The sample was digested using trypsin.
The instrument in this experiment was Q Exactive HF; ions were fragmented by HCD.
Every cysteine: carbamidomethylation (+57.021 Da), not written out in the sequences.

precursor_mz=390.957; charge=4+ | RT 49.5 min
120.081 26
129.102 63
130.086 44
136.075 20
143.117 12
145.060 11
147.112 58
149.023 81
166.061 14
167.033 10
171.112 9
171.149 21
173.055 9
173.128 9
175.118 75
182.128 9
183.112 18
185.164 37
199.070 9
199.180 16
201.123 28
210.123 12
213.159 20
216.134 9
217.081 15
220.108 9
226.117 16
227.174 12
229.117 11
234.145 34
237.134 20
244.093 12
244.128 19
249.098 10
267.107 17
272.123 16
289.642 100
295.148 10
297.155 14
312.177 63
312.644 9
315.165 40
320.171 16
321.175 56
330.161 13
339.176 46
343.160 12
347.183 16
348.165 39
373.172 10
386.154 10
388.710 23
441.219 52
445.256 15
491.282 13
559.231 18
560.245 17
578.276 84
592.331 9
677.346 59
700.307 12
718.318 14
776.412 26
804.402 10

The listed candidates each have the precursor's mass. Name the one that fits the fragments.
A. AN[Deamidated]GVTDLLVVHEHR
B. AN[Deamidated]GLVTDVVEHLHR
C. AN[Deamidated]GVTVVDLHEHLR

A. Count of matched b and y ions: 13 for A, 4 for B and 3 for C.

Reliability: 0.95
Ions assigned:
y1+: 175.12
b3+: 244.09
int N[Deamidated]GV: 272.12
y4++: 289.64
y2-NH3+: 295.15
y2+: 312.18
a4+: 315.17
y5++: 339.18
b4+: 343.16
int N[Deamidated]GVT: 373.17
y6++: 388.71
y3+: 441.22
y7++: 445.26
b6+: 559.23
y4+: 578.28
y5+: 677.35
y6+: 776.41